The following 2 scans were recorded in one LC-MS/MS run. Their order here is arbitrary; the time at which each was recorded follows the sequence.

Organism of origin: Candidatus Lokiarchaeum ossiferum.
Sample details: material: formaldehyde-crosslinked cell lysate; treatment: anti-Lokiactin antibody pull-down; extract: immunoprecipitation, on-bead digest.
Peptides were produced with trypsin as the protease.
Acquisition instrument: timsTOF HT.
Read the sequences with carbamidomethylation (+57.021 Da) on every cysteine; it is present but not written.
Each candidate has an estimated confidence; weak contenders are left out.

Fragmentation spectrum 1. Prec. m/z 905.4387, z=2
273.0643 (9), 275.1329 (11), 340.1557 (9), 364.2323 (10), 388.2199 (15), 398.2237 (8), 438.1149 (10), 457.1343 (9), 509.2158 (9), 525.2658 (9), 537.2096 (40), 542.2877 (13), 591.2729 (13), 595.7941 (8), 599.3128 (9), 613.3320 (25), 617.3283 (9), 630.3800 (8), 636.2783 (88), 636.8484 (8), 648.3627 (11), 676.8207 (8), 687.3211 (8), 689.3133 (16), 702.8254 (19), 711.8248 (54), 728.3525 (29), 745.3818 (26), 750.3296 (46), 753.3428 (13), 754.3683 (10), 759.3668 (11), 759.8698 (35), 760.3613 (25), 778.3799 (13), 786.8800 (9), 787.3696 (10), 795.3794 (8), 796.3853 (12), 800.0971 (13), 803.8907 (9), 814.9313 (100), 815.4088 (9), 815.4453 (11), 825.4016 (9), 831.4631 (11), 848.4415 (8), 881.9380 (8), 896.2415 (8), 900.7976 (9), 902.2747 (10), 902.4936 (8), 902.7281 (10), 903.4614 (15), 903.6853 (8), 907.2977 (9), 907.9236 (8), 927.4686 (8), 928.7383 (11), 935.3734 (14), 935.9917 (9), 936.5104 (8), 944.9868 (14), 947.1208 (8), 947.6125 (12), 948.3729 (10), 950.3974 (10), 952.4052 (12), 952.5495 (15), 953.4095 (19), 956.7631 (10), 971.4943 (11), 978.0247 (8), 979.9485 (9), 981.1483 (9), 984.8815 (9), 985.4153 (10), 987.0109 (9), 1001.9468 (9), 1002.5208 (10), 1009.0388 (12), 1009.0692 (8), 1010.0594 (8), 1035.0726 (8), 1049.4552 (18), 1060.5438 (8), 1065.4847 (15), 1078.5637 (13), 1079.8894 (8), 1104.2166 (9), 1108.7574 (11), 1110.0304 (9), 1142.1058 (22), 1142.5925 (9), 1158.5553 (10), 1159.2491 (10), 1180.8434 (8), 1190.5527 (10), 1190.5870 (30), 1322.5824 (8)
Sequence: VCNYVNW(ox)IQQTIAAN
Estimated confidence: 90%
Assigned peaks:
275.1329: y3+
388.2199: y4+
617.3283: y6+
745.3818: y7+
1060.5438: y9+
537.2096: b4+
636.2783: b5+
750.3296: b6+
952.4052: b7+
1065.4847: b8+
599.3128: y6-H2O+
728.3525: y7-NH3+
935.3734: b7-NH3+
509.2158: a4+
RT: 57.7 min

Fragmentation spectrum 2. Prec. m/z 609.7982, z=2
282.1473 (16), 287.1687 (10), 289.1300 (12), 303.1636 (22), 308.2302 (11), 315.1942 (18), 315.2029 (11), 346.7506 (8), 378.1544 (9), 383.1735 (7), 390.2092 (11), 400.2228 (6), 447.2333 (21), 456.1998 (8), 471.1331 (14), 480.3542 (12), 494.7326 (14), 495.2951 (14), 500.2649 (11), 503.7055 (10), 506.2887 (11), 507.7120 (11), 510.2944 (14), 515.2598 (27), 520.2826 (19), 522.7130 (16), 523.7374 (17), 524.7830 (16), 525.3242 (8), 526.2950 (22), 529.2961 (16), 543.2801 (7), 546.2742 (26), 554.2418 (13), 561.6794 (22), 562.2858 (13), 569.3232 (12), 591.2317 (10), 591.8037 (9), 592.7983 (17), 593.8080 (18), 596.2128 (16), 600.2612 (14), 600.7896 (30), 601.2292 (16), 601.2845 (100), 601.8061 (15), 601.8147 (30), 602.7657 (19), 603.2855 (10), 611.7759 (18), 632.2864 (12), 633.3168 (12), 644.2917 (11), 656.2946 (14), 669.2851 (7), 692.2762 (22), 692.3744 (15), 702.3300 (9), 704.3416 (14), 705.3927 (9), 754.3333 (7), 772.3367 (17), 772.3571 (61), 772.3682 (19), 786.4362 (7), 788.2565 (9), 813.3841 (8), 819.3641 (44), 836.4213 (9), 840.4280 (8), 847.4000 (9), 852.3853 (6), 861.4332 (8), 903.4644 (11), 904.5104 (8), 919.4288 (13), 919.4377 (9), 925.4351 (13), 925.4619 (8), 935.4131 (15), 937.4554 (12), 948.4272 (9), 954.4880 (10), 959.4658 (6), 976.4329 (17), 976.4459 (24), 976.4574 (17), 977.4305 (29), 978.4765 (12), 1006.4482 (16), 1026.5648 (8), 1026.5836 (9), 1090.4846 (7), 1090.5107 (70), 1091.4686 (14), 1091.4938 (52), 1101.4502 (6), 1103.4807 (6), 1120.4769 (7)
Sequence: KNGFAGEDQPR
Estimated confidence: 99%
Assigned peaks:
400.2228: y3+
515.2598: y4+
644.2917: y5+
772.3571: y7+
919.4288: y8+
976.4459: y9+
1090.4846: y10+
447.2333: b4+
704.3416: b7+
819.3641: b8+
754.3333: y7-H2O+
500.2649: b5-H2O+
600.7896: precursor-H2O++
601.2845: precursor-NH3++
RT: 16.4 min